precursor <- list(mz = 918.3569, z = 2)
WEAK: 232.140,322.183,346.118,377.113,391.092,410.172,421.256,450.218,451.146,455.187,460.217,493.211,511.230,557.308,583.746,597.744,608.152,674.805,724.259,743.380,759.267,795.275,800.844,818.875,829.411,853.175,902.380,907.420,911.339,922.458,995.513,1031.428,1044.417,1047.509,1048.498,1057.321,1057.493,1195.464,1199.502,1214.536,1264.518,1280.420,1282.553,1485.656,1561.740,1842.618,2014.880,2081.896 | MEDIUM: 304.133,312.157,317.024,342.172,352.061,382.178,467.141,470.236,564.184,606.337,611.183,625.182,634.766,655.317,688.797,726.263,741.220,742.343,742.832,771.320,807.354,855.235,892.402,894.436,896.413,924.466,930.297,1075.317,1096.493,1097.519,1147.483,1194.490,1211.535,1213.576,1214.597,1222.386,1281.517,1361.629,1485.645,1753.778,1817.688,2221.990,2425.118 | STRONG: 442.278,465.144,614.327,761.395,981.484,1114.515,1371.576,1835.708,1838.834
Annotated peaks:
mz,ion
232.140,y2
442.278,y4
557.308,y5
614.327,y6
761.395,y7
924.466,y8
981.484,y9
1096.493,y10
1211.535,y11
1371.576,y12
742.832,y13++
807.354,y14++
352.061,b2
465.144,b3
625.182,b4
855.235,b6
1075.317,b8
1222.386,b9
743.380,y7-H2O
907.420,y8-NH3
1194.490,y11-NH3
1057.321,b8-H2O
1835.708,parent
391.092,int(C[Carbamidomethyl]DD)
451.146,int(DDGY)
Best hit: C[Cysteinyl]ELC[Carbamidomethyl]DDGYFGDPLGR
Assignment confidence: 90%
Modified residues: cysteinylation on C1 and carbamidomethylation on C4
Chemical formula: C75H110N20O28S3
Precursor error: +1.7 ppm
Intensity explained: 52%
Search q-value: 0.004
Taxon: Homo sapiens
Measured neutral mass: 1834.699 Da

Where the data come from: Species: Homo sapiens. Digestion enzyme: trypsin. The mass spectrometer was timsTOF Pro. Fragments with a clear isotope pattern were recalculated as singly charged ions.